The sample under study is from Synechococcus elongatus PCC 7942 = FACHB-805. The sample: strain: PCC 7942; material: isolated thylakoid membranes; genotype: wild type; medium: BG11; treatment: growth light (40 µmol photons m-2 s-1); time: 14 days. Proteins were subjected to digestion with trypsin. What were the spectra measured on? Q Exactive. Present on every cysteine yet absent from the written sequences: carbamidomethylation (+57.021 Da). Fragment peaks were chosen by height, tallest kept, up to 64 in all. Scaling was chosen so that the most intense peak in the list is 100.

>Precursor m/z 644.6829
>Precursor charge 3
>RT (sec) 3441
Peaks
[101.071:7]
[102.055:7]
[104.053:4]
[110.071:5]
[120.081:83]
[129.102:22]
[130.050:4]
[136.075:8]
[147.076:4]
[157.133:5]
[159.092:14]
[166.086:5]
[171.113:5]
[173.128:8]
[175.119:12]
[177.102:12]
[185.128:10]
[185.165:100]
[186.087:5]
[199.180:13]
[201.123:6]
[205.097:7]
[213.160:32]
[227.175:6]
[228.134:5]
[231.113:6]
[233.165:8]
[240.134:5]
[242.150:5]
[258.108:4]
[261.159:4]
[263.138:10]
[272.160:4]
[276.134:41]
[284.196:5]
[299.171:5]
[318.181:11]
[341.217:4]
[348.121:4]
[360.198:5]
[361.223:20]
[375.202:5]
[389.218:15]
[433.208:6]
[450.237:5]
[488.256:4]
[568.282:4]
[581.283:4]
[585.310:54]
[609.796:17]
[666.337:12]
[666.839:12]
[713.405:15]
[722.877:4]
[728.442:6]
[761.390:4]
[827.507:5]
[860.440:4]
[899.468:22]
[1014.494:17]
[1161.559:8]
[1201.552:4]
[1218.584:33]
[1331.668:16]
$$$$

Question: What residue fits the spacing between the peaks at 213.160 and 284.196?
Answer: The gap amounts to 71.036; the matching residue is alanine (A) at residue mass 71.037.

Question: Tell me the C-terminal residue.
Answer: Arginine, written R.

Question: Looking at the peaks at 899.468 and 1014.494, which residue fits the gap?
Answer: Subtraction gives 115.026, which matches the residue mass of aspartate (D) (115.027).

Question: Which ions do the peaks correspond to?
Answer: 175.119 is y1+ | 360.198 is y3+ | 488.256 is y5+ | 585.310 is y6+ | 713.405 is y7+ | 899.468 is y9+ | 450.237 is y9++ | 1014.494 is y10+ | 1161.559 is y11+ | 581.283 is y11++ | 1218.584 is y12+ | 609.796 is y12++ | 1331.668 is y13+ | 666.337 is y13++ | 722.877 is y14++ | 860.440 is y17++ | 213.160 is b2+ | 284.196 is b3+ | 341.217 is b4+ | 568.282 is y6-NH3+ | 1201.552 is y12-NH3+ | 185.165 is a2+ | 157.133 is internal IA-CO | 171.113 is internal IG | 177.102 is internal GF-CO | 185.128 is internal IA | 186.087 is internal GQ | 199.180 is internal II-CO | 205.097 is internal GF | 227.175 is internal II | 233.165 is internal FI-CO | 242.150 is internal IAG | 261.159 is internal FI | 276.134 is internal AGF | 318.181 is internal GFI | 389.218 is internal IAGF | 433.208 is internal IGFD | 101.071 is immonium Q | 102.055 is immonium E | 120.081 is immonium F | 666.839 is y13++ iso1

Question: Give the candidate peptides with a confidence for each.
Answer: VIAGFIIGFDGEKPGAGQR
Probability: 0.99

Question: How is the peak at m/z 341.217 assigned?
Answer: The ion b4+ gives the peak at m/z 341.217; it corresponds to the first 4 residues (VIAG), charge 1+.